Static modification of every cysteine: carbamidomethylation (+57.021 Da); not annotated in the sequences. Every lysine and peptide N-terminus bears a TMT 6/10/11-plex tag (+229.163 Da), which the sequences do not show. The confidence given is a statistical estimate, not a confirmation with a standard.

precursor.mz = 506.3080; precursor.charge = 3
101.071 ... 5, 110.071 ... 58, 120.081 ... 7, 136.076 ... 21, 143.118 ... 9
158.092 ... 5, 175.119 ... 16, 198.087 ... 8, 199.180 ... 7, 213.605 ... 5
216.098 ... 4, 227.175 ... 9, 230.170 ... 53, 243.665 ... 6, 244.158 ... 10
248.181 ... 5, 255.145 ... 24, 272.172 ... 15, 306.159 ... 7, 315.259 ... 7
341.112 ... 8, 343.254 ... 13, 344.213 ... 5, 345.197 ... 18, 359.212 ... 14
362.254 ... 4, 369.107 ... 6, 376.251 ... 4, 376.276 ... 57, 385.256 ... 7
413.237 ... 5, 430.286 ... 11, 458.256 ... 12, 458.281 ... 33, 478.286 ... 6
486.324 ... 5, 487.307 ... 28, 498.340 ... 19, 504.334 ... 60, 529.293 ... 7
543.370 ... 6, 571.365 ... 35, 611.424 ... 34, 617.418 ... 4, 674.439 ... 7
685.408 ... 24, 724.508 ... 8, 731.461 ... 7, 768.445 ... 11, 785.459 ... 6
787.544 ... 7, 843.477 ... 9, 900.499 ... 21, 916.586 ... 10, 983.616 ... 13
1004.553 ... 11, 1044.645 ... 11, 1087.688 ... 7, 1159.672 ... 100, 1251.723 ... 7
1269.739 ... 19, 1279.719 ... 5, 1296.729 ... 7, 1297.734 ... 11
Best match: DLLNTGGIQK - 99%
Chemical formula: C61[13C]8H119N15[15N]2O20
Monoisotopic mass: 1515.9026 Da
Mass error: -0.3 ppm
Precursor neutral mass: 1515.902 Da
Peak assignments:
101.071 ... 5 imm Q, 110.071 ... 58 unknown, 120.081 ... 7 unknown, 136.076 ... 21 unknown, 143.118 ... 9 unknown
158.092 ... 5 unknown, 175.119 ... 16 unknown, 198.087 ... 8 int TGG-18, 199.180 ... 7 unknown, 213.605 ... 5 unknown
216.098 ... 4 int TGG, 227.175 ... 9 unknown, 230.170 ... 53 tag ion, 243.665 ... 6 unknown, 244.158 ... 10 y2-17^2
248.181 ... 5 unknown, 255.145 ... 24 unknown, 272.172 ... 15 unknown, 306.159 ... 7 unknown, 315.259 ... 7 unknown
341.112 ... 8 unknown, 343.254 ... 13 unknown, 344.213 ... 5 unknown, 345.197 ... 18 b1, 359.212 ... 14 unknown
362.254 ... 4 unknown, 369.107 ... 6 unknown, 376.251 ... 4 unknown, 376.276 ... 57 y1, 385.256 ... 7 unknown
413.237 ... 5 unknown, 430.286 ... 11 a2, 458.256 ... 12 unknown, 458.281 ... 33 b2, 478.286 ... 6 unknown
486.324 ... 5 y2-18, 487.307 ... 28 y2-17, 498.340 ... 19 unknown, 504.334 ... 60 y2, 529.293 ... 7 unknown
543.370 ... 6 a3, 571.365 ... 35 b3, 611.424 ... 34 unknown, 617.418 ... 4 y3, 674.439 ... 7 y4
685.408 ... 24 b4, 724.508 ... 8 unknown, 731.461 ... 7 y5, 768.445 ... 11 b5-18, 785.459 ... 6 unknown
787.544 ... 7 unknown, 843.477 ... 9 b6, 900.499 ... 21 b7, 916.586 ... 10 unknown, 983.616 ... 13 unknown
1004.553 ... 11 unknown, 1044.645 ... 11 unknown, 1087.688 ... 7 unknown, 1159.672 ... 100 unknown, 1251.723 ... 7 unknown
1269.739 ... 19 unknown, 1279.719 ... 5 unknown, 1296.729 ... 7 unknown, 1297.734 ... 11 unknown

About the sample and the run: Sample species: Homo sapiens. Recorded for this sample: material: esophageal biopsy; multiplexed: Barrett's esophagus, paired adjacent normal and non-Barrett's control biopsies. The protease used was trypsin. These spectra were measured on Q Exactive HF-X. Fragments with a clear isotope pattern were recalculated as singly charged ions.